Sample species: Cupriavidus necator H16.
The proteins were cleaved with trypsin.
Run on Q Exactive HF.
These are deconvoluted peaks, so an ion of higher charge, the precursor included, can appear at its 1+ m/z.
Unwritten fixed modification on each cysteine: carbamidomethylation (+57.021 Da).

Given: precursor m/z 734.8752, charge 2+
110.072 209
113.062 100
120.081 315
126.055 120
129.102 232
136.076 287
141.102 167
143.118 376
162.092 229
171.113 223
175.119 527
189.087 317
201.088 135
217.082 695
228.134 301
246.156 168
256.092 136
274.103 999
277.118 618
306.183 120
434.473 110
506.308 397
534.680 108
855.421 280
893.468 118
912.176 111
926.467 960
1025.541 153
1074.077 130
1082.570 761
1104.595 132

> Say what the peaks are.
175.119	y1 +R
246.156	y2 +A
506.308	y4 +LF
926.467	y8
1025.541	y9 +V
1082.570	y10 +G
217.082	b2 +SE
274.103	b3 +G
256.092	b3-H2O
189.087	a2
143.118	int. GL-CO
171.113	int. GL
228.134	int. GLG
120.081	F immonium

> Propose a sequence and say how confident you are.
SEGLGVASFDLFAR - very high, 99%

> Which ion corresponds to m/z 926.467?
m/z 926.467 is due to y8, that is, the last 8 residues (ASFDLFAR), charge 1+.

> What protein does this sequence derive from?
DUF1688 family protein (H16_B1596, Q0K0U3), residues 167 to 180.

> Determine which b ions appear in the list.
b2 and b3.